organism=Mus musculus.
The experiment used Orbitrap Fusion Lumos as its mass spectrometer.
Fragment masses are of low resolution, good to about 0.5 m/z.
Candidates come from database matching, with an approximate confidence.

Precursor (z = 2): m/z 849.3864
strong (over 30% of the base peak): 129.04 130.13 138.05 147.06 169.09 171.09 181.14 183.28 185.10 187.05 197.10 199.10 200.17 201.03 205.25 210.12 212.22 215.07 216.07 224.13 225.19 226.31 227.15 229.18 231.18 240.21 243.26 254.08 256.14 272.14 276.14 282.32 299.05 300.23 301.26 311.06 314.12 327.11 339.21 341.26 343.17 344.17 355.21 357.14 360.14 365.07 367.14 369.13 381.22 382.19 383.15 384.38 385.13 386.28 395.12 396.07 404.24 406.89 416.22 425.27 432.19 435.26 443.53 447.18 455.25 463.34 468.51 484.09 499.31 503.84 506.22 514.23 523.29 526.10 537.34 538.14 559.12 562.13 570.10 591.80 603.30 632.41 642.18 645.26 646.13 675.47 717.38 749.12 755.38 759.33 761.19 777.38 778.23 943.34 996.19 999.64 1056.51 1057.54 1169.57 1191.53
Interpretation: none found
Neutral mass: 1696.758 Da